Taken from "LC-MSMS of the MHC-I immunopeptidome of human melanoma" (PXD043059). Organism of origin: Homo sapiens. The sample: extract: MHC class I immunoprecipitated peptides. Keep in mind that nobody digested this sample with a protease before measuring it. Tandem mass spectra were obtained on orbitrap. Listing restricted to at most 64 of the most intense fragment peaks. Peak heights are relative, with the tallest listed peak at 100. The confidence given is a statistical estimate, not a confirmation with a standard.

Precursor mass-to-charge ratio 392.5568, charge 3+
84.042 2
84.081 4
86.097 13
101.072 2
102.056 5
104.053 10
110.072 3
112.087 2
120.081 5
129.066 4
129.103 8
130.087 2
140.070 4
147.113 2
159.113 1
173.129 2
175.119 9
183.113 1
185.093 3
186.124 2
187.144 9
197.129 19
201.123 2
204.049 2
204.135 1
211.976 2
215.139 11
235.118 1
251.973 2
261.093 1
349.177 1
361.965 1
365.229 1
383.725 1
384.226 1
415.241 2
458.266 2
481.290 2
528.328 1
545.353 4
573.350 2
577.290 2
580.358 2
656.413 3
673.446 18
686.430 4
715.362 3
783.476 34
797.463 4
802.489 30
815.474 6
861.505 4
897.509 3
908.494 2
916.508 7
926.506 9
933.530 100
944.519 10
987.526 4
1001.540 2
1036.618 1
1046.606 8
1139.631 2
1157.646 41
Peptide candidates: {"EIMEKLTRR": "99%"}
Modifications: none; Formula: C49H90N16O15S; Calculated monoisotopic mass: 1174.6492 Da; Mass error: -0.6 ppm
Peak annotations:
* 84.081 = imm(K-NH3)
* 86.097 = imm(L/I)
* 102.056 = a1
* 104.053 = imm(M)
* 112.087 = imm(R-NH3)
* 175.119 = y1
* 215.139 = a2
* 261.093 = internal ME
* 415.241 = y3-NH3
* 458.266 = y7-H2O^2
* 528.328 = y4-NH3
* 545.353 = y4
* 656.413 = y5-NH3
* 673.446 = y5
* 802.489 = y6
* 916.508 = y7-NH3
* 933.530 = y7
* 1001.540 = b8
* 1046.606 = y8